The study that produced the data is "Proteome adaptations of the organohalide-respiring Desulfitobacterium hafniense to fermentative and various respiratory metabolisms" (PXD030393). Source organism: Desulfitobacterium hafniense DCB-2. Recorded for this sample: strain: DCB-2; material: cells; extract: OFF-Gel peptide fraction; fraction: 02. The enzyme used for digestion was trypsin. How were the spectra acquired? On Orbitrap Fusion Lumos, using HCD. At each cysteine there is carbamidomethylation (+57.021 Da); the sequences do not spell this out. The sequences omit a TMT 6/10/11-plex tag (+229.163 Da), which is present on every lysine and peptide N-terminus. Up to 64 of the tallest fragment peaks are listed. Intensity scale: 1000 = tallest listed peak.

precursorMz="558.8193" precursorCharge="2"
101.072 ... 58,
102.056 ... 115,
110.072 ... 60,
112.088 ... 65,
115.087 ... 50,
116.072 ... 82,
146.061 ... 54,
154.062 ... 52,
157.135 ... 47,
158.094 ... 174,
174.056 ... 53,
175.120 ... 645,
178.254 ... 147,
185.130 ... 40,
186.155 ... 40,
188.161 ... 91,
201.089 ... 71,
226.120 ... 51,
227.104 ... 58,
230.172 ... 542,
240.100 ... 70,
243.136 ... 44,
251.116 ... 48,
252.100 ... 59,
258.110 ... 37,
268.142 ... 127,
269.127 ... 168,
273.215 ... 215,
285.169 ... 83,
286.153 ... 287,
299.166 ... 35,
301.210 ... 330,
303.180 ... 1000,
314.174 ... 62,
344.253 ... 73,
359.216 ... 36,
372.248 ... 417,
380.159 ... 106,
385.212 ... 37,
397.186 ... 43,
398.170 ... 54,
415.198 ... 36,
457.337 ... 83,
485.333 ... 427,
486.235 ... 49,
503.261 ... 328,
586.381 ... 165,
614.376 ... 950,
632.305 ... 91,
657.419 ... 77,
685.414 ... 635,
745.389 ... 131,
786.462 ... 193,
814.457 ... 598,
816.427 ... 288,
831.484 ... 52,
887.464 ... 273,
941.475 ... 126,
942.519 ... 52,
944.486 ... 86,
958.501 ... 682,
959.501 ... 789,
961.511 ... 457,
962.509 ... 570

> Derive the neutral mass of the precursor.
1115.624 Da, calculated as (m/z − 1.00728) × 2.

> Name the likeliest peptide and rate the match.
AALEAEQR
Certainty: 0.99

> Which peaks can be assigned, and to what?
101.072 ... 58 imm. Q,
102.056 ... 115 imm. E,
110.072 ... 60 ?,
112.088 ... 65 imm. R-NH3,
115.087 ... 50 ?,
116.072 ... 82 ?,
146.061 ... 54 ?,
154.062 ... 52 ?,
157.135 ... 47 internal AL-CO,
158.094 ... 174 y1-NH3,
174.056 ... 53 ?,
175.120 ... 645 y1,
178.254 ... 147 ?,
185.130 ... 40 internal AL,
186.155 ... 40 ?,
188.161 ... 91 ?,
201.089 ... 71 internal EA,
226.120 ... 51 ?,
227.104 ... 58 ?,
230.172 ... 542 cleaved tag,
240.100 ... 70 internal EQ-H2O,
243.136 ... 44 internal LE,
251.116 ... 48 ?,
252.100 ... 59 ?,
258.110 ... 37 internal EQ,
268.142 ... 127 ?,
269.127 ... 168 ?,
273.215 ... 215 a1,
285.169 ... 83 y2-H2O,
286.153 ... 287 y2-NH3,
299.166 ... 35 ?,
301.210 ... 330 b1,
303.180 ... 1000 y2,
314.174 ... 62 internal ALE,
344.253 ... 73 a2,
359.216 ... 36 ?,
372.248 ... 417 b2,
380.159 ... 106 ?,
385.212 ... 37 internal ALEA,
397.186 ... 43 ?,
398.170 ... 54 ?,
415.198 ... 36 y3-NH3,
457.337 ... 83 a3,
485.333 ... 427 b3,
486.235 ... 49 y4-NH3,
503.261 ... 328 y4,
586.381 ... 165 a4,
614.376 ... 950 b4,
632.305 ... 91 y5,
657.419 ... 77 a5,
685.414 ... 635 b5,
745.389 ... 131 y6,
786.462 ... 193 a6,
814.457 ... 598 b6,
816.427 ... 288 y7,
831.484 ... 52 ?,
887.464 ... 273 ?,
941.475 ... 126 ?,
942.519 ... 52 b7,
944.486 ... 86 ?,
958.501 ... 682 ?,
959.501 ... 789 ?,
961.511 ... 457 ?,
962.509 ... 570 ?

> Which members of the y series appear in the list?
y1, y2, y4, y5, y6 and y7.

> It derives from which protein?
histidine kinase (Dhaf_1666, B8FPP8), residues 149 to 156.

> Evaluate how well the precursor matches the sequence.
Theoretical m/z 558.8142; mass error +9.2 ppm.

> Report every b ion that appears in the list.
b1, b2, b3, b4, b5, b6 and b7.